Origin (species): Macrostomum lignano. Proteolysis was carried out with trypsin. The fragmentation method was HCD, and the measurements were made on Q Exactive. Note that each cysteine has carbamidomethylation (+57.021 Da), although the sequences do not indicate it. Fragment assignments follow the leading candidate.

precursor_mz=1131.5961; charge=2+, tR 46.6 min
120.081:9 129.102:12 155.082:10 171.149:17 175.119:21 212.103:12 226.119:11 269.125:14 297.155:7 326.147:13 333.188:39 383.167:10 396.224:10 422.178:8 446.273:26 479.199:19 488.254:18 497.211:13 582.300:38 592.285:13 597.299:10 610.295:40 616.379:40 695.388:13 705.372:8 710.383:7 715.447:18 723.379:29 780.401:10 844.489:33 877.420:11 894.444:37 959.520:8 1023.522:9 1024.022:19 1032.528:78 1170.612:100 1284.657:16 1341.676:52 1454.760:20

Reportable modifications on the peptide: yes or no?
No, there is none to report.

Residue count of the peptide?
The peptide is 25 residues long.

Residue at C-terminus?
That is arginine (R).

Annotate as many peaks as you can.
* 175.12 = y1
* 333.19 = y3
* 446.27 = y4
* 616.38 = y6
* 715.45 = y7
* 844.49 = y8
* 959.52 = y9
* 1170.61 = y11
* 1284.66 = y12
* 1341.68 = y13
* 1454.76 = y14
* 1032.53 = y23^2+
* 1023.52 = y23-H2O^2+
* 1024.02 = y23-NH3^2+
* 171.15 = a2
* 155.08 = internal PG
* 212.10 = internal NP
* 269.13 = internal GNP
* 326.15 = internal NPN
* 383.17 = internal GNPN

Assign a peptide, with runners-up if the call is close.
- VVPGGGGGGGLLGNPNDEVGLLGTR (99%)

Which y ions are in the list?
y1, y3, y4, y6, y7, y8, y9, y11, y12, y13, y14 and y23.